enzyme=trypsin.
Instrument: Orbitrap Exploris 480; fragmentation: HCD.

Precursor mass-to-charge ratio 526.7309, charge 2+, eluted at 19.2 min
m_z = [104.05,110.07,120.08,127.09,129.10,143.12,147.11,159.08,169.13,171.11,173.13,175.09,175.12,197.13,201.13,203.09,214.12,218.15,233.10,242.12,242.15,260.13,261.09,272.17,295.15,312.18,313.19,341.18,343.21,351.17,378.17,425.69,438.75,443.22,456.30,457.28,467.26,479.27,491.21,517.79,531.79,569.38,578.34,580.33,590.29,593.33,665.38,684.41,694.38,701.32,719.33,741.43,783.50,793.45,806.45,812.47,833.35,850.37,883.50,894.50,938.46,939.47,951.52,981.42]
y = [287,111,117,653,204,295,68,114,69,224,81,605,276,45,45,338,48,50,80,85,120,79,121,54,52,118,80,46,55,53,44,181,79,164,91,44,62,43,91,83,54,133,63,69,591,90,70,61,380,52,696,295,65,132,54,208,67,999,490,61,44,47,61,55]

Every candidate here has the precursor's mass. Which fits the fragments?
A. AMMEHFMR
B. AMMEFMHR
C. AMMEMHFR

AMMEFMHR, labeled B. Matched b and y fragment ions: 8 for A, 10 for B and 8 for C.

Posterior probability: 0.99
Annotated peaks:
104.05 → imm. M
110.07 → imm. H
120.08 → imm. F
175.09 → a(2)
175.12 → y(1)
203.09 → b(2)
233.10 → internal-ME-CO
261.09 → internal-ME
295.15 → y(2)-NH3
312.18 → y(2)
351.17 → y(5)-H2O++
425.69 → y(6)++
443.22 → y(3)
491.21 → y(7)++
590.29 → y(4)
701.32 → y(5)-H2O
719.33 → y(5)
833.35 → y(6)-NH3
850.37 → y(6)
981.42 → y(7)
Apparently also in the isolation window: AVAAGDILAPR (2+), giving b(2) 171.11, b(3) 242.15, y(2) 272.17, b(4) 313.19, y(3) 343.21, y(4) 456.30, y(5) 569.38, y(6) 684.41, y(7) 741.43, y(8) 812.47, y(9) 883.50